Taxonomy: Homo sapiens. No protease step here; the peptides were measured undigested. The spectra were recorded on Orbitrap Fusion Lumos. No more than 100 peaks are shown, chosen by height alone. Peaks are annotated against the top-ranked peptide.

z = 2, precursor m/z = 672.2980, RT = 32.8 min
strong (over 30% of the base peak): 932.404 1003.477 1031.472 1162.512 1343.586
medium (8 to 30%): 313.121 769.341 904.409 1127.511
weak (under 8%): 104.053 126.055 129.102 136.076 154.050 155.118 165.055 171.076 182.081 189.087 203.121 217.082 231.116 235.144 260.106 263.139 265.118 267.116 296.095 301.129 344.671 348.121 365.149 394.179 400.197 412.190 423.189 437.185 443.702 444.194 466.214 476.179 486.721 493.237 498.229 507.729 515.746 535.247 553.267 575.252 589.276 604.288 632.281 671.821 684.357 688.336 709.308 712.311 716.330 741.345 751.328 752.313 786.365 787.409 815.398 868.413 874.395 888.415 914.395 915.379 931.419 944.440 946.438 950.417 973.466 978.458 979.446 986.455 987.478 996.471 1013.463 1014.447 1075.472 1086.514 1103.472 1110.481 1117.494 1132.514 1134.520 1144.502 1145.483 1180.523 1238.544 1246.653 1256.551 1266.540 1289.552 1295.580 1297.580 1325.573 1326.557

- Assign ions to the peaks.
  [(182.08, "y1"), (313.12, "y2"), (412.19, "y3"), (575.25, "y4"), (712.31, "y5"), (868.41, "y6"), (996.47, "y7"), (1127.51, "y8"), (1256.55, "y9"), (217.08, "b2"), (348.12, "b3"), (476.18, "b4"), (632.28, "b5"), (769.34, "b6"), (932.40, "b7"), (1031.47, "b8"), (1162.51, "b9"), (394.18, "y3-H2O"), (979.45, "y7-NH3"), (1110.48, "y8-NH3"), (1238.54, "y9-H2O"), (751.33, "b6-H2O"), (752.31, "b6-NH3"), (914.40, "b7-H2O"), (915.38, "b7-NH3"), (1013.46, "b8-H2O"), (1014.45, "b8-NH3"), (507.73, "b8-NH3++"), (1144.50, "b9-H2O"), (1145.48, "b9-NH3"), (189.09, "a2"), (604.29, "a5"), (741.35, "a6"), (904.41, "a7"), (1003.48, "a8"), (1134.52, "a9"), (1343.59, "precursor"), (203.12, "int(VM-CO)"), (231.12, "int(VM)"), (235.14, "int(YV-CO)"), (260.11, "int(MQ)"), (263.14, "int(YV)"), (301.13, "int(HY)"), (400.20, "int(HYV)"), (553.27, "int(MQRH)"), (104.05, "imm M"), (136.08, "imm Y")]

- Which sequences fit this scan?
  SEMQRHYVMY (confident)

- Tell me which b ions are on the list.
  b2, b3, b4, b5, b6, b7, b8 and b9.

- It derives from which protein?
  TLE family member 5 (TLE5, Q08117), residues 55 to 64.

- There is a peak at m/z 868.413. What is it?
  The m/z 868.413 peak is y6, meaning the last 6 residues (RHYVMY), charge 1+.

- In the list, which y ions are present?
  y1, y2, y3, y4, y5, y6, y7, y8 and y9.